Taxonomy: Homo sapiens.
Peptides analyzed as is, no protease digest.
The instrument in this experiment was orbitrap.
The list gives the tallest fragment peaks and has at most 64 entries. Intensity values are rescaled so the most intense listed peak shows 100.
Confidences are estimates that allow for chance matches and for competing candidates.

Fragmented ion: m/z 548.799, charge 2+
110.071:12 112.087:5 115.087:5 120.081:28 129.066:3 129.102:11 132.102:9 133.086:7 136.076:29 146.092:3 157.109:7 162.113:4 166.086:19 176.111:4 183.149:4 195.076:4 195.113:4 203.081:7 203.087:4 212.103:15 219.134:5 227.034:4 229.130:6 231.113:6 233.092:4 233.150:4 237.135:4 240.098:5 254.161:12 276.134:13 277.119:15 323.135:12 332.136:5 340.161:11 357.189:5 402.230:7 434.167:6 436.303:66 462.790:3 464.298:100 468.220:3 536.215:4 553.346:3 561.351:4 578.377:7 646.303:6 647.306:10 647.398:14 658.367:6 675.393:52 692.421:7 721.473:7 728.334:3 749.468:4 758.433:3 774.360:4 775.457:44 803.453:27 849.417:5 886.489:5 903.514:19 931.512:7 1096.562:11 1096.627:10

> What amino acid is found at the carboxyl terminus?
Phenylalanine, i.e. F.

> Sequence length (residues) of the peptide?
9 residues in total.

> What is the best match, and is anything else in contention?
- RPPLPNQQF, 0.99

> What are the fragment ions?
464.298 [b_4+], 436.303 [a_4+], 675.393 [b_6+], 775.457 [a_7+], 120.081 [imm F], 803.453 [b_7+], 166.086 [y_1+], 903.514 [a_8+], 277.119 [y_2-NH3+], 647.398 [a_6+], 276.134 [y_2-H2O+], 254.161 [b_2+], 340.161 [int(PNQ)], 931.512 [b_8+], 402.230 [b_7++], 658.367 [b_6-NH3+], 112.087 [imm R-NH3], 561.351 [b_5+], 237.135 [b_2-NH3+], 468.220 [int(PNQQ)]

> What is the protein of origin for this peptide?
Rho GTPase-activating protein 1 (ARHGAP1, Q07960), residues 234 to 242.

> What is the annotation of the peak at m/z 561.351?
At m/z 561.351: b_5+, corresponding to the first 5 residues (RPPLP), charge 1+.